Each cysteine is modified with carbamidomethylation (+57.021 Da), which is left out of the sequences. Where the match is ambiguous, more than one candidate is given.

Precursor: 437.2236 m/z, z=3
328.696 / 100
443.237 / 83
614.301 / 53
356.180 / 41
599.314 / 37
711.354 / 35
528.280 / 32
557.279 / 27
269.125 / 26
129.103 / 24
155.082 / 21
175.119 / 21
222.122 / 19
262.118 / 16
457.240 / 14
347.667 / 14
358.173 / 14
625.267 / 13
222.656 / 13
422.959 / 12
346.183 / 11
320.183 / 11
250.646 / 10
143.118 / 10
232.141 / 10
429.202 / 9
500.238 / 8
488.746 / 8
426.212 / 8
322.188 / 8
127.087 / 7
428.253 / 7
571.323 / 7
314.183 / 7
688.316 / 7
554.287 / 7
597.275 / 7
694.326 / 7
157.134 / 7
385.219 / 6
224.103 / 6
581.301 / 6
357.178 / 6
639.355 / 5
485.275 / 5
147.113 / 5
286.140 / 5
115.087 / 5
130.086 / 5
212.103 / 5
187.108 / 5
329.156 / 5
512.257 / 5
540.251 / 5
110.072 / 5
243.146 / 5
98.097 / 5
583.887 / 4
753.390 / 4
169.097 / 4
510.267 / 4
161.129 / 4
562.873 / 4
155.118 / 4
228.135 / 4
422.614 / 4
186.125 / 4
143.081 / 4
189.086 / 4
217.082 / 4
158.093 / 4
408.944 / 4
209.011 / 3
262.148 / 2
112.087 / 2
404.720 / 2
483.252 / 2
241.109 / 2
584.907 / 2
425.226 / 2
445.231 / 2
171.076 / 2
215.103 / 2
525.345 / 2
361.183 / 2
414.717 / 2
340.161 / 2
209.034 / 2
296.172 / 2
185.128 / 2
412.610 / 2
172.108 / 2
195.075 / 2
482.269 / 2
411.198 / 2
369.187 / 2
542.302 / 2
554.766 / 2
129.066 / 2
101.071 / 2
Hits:
#1 GGKDVAAPGNPNGR | very strong
Calculated monoisotopic mass: 1308.6535 Da; Bonds covered: 11 of 13; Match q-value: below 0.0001; Residues the ladder does not order: G1-K3
Peak labels: 112.09 is imm(R-17), 115.09 is internal AA-28, 127.09 is internal PG-28, 143.08 is internal AA, 155.08 is internal PG, 158.09 is y1-17, 169.10 is internal AP, 171.08 is b4-17^2, 175.12 is y1, 186.13 is internal GK, 187.11 is internal DV-28, 212.10 is internal NP, 215.10 is internal DV, 222.12 is y4^2, 232.14 is y2, 243.15 is b3, 269.13 is internal PGN, 286.14 is internal DVA, 329.16 is y3-17, 340.16 is b4-18, 346.18 is y3, 347.67 is y7-17^2, 356.18 is y7^2, 357.18 is internal DVAA, 358.17 is b4, 425.23 is y4-18, 426.21 is y4-17, 443.24 is y4, 457.24 is b5, 510.27 is b6-18, 528.28 is b6, 540.25 is y5-17, 557.28 is y5, 571.32 is a7, 581.30 is b7-18, 597.28 is y6-17, 599.31 is b7, 614.30 is y6, 694.33 is y7-17, 711.35 is y7, 753.39 is b9

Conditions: The sample was prepared from Burkholderia sp. H5.7(2011). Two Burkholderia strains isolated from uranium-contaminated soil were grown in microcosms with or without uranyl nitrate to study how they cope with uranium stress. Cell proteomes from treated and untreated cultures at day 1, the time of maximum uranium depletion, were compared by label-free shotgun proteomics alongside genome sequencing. Experimental condition: strain: SRS-46; genome: SAMN08567954; material: cells; treatment: untreated (no uranium); dose: 0 µM uranium; time: 1 day; medium: 4 M medium with 0.04% yeast extract. The digest was prepared with trypsin. Mass spectrometer: Q Exactive.